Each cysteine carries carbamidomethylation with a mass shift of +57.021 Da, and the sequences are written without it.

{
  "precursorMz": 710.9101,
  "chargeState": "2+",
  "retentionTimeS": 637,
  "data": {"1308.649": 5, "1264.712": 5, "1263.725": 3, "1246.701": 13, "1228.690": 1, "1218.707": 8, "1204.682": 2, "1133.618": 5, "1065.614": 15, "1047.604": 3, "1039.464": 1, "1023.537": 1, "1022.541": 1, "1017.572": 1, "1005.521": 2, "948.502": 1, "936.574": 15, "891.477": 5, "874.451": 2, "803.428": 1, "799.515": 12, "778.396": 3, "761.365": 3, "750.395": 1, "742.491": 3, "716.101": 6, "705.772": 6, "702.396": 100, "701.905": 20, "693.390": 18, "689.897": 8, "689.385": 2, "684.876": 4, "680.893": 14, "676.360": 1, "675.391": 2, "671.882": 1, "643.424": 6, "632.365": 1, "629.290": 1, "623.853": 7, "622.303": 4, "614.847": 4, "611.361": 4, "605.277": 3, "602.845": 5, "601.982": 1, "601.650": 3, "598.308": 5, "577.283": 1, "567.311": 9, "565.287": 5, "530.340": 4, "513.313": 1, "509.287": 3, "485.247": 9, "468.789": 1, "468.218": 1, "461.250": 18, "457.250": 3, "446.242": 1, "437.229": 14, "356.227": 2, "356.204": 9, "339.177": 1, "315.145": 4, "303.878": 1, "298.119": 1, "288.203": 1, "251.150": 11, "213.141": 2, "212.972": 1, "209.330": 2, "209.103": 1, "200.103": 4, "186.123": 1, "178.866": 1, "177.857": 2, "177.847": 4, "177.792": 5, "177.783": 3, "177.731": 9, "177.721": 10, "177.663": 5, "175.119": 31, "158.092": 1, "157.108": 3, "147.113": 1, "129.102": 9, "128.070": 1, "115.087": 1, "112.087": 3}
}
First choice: AQREHGVLGGKLR
How sure: secure
Close rivals: -
Mods: none; Species: Homo sapiens; Order not shown by the fragments: none
Explained peaks: 175.119 is y1, 288.203 is y2, 530.340 is y5, 643.424 is y6, 742.491 is y7, 799.515 is y8, 936.574 is y9, 468.789 is y9²⁺, 1065.614 is y10, 611.361 is y11²⁺, 675.391 is y12²⁺, 200.103 is b2, 356.204 is b3, 485.247 is b4, 622.303 is b5, 778.396 is b7, 891.477 is b8, 446.242 is b8²⁺, 948.502 is b9, 1005.521 is b10, 1133.618 is b11, 567.311 is b11²⁺, 1246.701 is b12, 623.853 is b12²⁺, 157.108 is y1-H2O, 158.092 is y1-NH3, 513.313 is y5-NH3, 1047.604 is y10-H2O, 1204.682 is y11-NH3, 602.845 is y11-NH3²⁺, 339.177 is b3-NH3, 468.218 is b4-NH3, 605.277 is b5-NH3, 761.365 is b7-NH3, 874.451 is b8-NH3, 1228.690 is b12-H2O, 614.847 is b12-H2O²⁺, 457.250 is a4, 750.395 is a7, 1218.707 is a12, 701.905 is precursor-H2O²⁺, 702.396 is precursor-NH3²⁺, 186.123 is internal-GK, 356.227 is internal-LGGK, 112.087 is immonium R-NH3

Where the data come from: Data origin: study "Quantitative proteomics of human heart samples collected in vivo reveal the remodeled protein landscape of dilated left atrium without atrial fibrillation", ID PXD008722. Sample organism: Homo sapiens. Sample details: material: right atrium biopsy; clinical group: mitral valve regurgitation; fraction: 1. Digest: trypsin. Data were collected with HCD fragmentation on Q Exactive.